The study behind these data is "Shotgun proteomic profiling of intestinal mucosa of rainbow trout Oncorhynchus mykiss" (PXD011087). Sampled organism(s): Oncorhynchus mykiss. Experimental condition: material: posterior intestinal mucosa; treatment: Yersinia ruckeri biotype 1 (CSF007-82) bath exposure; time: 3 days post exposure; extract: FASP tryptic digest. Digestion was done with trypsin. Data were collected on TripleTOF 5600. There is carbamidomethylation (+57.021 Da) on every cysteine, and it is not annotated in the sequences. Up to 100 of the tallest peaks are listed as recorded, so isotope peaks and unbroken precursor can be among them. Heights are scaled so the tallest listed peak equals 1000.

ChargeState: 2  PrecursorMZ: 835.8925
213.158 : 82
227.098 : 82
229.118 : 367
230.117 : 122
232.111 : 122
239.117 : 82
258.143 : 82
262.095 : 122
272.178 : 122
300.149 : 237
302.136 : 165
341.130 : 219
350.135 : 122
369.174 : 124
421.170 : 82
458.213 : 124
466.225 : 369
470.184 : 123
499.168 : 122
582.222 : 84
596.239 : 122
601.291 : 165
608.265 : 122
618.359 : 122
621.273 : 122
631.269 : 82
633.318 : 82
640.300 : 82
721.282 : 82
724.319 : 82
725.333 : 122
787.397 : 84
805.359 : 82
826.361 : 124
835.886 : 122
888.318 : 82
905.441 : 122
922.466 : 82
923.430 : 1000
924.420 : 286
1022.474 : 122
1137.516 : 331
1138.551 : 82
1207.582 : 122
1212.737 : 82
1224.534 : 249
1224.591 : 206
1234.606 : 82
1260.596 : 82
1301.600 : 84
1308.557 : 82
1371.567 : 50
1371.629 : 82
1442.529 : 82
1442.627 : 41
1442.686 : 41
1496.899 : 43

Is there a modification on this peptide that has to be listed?
None to report.

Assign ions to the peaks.
466.23 y4
725.33 y6
826.36 y7
923.43 y8
1022.47 y9
1137.52 y10
1224.53 y11
1371.63 y12
1442.69 y13
229.12 b2
300.15 b3
302.14 y3-NH3
631.27 b6-H2O
835.89 precursor++
350.14 int FSD
421.17 int DAFS

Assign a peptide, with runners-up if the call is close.
- IDAFSDVPTCVFGDK	99%

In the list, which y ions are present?
y4, y6, y7, y8, y9, y10, y11, y12 and y13.

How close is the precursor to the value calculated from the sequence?
The error is +2.8 ppm relative to the theoretical m/z of 835.8902.

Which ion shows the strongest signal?
The peak at m/z 923.430 belongs to y8, i.e. the last 8 residues (PTCVFGDK), charge 1+.